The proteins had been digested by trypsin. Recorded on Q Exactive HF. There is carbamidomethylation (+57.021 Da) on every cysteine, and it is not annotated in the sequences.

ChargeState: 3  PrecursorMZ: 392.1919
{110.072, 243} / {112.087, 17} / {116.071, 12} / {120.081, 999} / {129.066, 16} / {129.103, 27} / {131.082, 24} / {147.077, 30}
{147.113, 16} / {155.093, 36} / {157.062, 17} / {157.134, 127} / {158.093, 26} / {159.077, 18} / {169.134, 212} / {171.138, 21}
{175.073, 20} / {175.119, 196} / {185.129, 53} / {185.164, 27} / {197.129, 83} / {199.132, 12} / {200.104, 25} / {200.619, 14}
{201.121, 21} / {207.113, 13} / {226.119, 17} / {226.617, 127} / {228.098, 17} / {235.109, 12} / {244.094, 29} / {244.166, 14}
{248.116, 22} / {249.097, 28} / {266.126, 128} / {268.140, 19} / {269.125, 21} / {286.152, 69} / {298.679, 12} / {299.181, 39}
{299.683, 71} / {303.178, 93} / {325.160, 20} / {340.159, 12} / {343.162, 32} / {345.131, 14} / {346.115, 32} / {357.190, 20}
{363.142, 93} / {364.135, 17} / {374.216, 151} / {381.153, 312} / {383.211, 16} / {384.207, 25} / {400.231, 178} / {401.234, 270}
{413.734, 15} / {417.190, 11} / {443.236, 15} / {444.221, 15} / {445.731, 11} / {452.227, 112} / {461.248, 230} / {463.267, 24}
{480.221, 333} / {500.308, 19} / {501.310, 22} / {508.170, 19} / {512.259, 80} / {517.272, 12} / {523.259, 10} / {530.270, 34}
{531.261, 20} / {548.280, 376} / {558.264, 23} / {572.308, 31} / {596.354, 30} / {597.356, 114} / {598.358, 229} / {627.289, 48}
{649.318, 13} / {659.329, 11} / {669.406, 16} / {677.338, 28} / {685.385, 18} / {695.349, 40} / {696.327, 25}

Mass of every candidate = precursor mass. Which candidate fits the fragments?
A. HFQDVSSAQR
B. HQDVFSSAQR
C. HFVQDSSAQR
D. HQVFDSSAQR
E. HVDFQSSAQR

B. The counts of b and y ions that match are 6 for A, 10 for B, 8 for C, 8 for D and 6 for E.

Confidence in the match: very strong
Assigned peaks: 175.119 y(1); 303.178 y(2); 374.216 y(3); 461.248 y(4); 548.280 y(5); 695.349 y(6); 266.126 b(2); 381.153 b(3); 480.221 b(4); 627.289 b(5); 158.093 y(1)-17; 286.152 y(2)-17; 357.190 y(3)-17; 443.236 y(4)-18; 444.221 y(4)-17; 530.270 y(5)-18; 677.338 y(6)-18; 248.116 b(2)-18; 249.097 b(2)-17; 363.142 b(3)-18; 452.227 a(4); 131.082 internal SA-28; 147.077 internal SS-28; 157.062 internal SS-18; 159.077 internal SA; 175.073 internal SS; 200.104 internal AQ; 207.113 internal FS-28; 235.109 internal FS; 244.094 internal QD; 343.162 internal QDV; 110.072 H immonium; 112.087 R-17 immonium; 120.081 F immonium